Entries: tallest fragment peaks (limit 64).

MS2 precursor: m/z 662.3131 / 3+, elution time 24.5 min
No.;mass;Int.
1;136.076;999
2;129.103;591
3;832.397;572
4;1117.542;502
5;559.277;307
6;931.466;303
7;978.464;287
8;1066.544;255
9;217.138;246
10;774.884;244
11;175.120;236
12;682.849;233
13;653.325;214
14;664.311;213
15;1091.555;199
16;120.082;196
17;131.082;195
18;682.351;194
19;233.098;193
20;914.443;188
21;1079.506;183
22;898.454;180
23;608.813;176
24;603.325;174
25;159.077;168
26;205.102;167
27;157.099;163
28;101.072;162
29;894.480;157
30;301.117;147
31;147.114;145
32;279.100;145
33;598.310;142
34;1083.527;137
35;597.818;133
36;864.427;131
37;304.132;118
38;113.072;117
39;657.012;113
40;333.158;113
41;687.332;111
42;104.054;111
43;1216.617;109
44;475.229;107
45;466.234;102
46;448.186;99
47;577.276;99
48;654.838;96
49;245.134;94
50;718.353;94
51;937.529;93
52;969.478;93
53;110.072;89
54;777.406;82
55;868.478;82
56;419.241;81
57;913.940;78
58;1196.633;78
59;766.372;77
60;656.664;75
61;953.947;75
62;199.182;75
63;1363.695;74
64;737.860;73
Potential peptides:
* GTYDGQFVWVNDKANDR (0.99)
Formula: C87H125N25O29
Calculated monoisotopic mass: 1983.9075 Da
Error: +5.0 ppm
Intensity explained: 54%
Backbone bonds with an ion: 11 of 16
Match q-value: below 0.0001
Taxon: Acididesulfobacillus acetoxydans
Precursor neutral mass: 1983.917 Da
Residues whose order the peaks leave open: G1-T2, Y3-D4, G5-Q6, A14-D16
Assignments: Imm-Y at 136.076 | y7+ at 832.397 | y9+ at 1117.542 | y9++ at 559.277 | y8+ at 931.466 | y13++ at 774.884 | y1+ at 175.120 | y11++ iso1 at 682.849 | Imm-F at 120.082 | a2+ at 131.082 | y11++ at 682.351 | y8-NH3+ at 914.443 | y10++ at 608.813 | y5+ at 603.325 | b2+ at 159.077 | Imm-Q at 101.072 | DGQ internal at 301.117 | YD internal at 279.100 | b3-H2O+ at 304.132 | GQF internal at 333.158 | y10+ at 1216.617 | y4+ at 475.229 | y8++ at 466.234 | DGQF internal at 448.186 | y6+ at 718.353 | y15++ at 913.940 | y13-NH3++ at 766.372 | y11+ at 1363.695 | y12-NH3++ at 737.860

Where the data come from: Organism: Acididesulfobacillus acetoxydans. The sample: strain: DSM 29876; material: cells; medium: anoxic basal medium with glycerol and yeast extract; time: mid-exponential phase; treatment: nitrate as electron acceptor (20 mM nitrate). The peptides come from proteins digested with trypsin. MS2 spectra: HCD, acquired on Orbitrap Exploris 480.